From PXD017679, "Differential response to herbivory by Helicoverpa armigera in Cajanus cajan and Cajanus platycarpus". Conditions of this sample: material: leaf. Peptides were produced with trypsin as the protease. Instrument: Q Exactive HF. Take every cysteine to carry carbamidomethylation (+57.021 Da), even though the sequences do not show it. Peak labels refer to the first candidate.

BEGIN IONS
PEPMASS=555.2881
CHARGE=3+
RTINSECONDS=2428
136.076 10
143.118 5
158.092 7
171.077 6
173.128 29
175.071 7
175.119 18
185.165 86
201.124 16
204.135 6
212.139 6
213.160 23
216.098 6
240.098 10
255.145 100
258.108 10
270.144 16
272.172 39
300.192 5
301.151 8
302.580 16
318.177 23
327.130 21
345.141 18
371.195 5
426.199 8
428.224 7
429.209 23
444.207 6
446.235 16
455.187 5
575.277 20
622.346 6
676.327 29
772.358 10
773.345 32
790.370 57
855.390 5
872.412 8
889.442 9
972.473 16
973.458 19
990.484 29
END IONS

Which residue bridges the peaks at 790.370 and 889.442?
The difference is 99.072, which corresponds to valine (V), residue mass 99.068.

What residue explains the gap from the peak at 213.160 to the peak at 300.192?
The step is 87.032; serine (S) has residue mass 87.032 and matches it.

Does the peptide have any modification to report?
None to report.

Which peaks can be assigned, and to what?
185.165: a2
790.370: y7
773.345: y7-NH3
173.128: int(IS-CO)
676.327: y6
990.484: y9
318.177: y3
213.160: b2
429.209: y4-NH3
327.130: int(NTE-H2O)
575.277: y5
973.458: y9-NH3
345.141: int(NTE)
201.124: int(IS)
972.473: y9-H2O
446.235: y4
772.358: y7-H2O
258.108: int(EQ)
240.098: int(EQ-H2O)
889.442: y8
872.412: y8-NH3
301.151: y3-NH3
175.071: int(SS)
428.224: y4-H2O
444.207: int(VNTE)
216.098: int(NT)
204.135: y2
300.192: b3

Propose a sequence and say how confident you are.
1. VISSTSVTVNTEQNGK - 99%

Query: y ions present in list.
y2, y3, y4, y5, y6, y7, y8 and y9.

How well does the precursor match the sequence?
Calculated m/z: 555.2881; error: 0.0 ppm.

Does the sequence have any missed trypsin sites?
There are none.

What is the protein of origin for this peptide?
Glutamate decarboxylase (KK1_020198, A0A151U9I8), residues 398 to 413 (shared; other genes: 3).